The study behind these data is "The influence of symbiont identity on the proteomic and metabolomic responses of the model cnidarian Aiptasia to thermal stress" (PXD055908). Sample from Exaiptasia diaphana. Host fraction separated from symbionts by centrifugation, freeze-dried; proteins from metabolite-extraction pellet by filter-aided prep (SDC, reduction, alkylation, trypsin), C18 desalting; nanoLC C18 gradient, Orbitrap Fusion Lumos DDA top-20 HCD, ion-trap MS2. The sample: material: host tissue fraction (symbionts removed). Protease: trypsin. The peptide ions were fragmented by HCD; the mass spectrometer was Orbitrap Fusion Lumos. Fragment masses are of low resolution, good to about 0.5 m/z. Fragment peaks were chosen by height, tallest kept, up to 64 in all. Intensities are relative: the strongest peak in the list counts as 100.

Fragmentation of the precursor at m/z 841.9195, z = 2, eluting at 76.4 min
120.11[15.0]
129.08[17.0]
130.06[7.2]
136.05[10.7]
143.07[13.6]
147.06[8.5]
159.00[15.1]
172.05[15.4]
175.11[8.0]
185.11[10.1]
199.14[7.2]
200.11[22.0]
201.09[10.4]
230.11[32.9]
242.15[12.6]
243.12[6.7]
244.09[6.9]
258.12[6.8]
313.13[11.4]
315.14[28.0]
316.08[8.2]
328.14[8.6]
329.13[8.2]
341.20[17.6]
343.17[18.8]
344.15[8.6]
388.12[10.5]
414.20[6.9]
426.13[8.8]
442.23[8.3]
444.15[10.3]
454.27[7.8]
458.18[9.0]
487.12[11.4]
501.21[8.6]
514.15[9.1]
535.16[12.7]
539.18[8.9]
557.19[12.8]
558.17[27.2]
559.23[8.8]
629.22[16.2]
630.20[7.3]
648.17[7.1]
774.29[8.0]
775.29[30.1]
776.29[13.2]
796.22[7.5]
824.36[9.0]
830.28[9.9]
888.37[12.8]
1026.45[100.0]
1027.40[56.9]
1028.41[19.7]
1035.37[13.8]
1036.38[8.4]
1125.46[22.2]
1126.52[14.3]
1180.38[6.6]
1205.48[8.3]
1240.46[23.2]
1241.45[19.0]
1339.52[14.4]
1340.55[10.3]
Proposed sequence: [Carbamidomethyl]-AADYGLFLPSDELSK (confidence 0.45) or AAD[Carbamidomethyl]YGLFLPSDELSK (confidence 0.40)
Too few site-determining ions to place the modification firmly.
Interpreted peaks (top candidate): y1 at 147.06 | y7 at 775.29 | y7++ at 388.12 | y8 at 888.37 | y9 at 1035.37 | y11 at 1205.48 | b2 at 200.11 | b3 at 315.14 | b5 at 535.16 | b6 at 648.17 | y4-H2O at 458.18 | a2 at 172.05 | b1 or y1-H2O at 129.08 | imm. F at 120.11 | imm. Y at 136.05 | y7 isotope at 776.29 | y9 isotope at 1036.38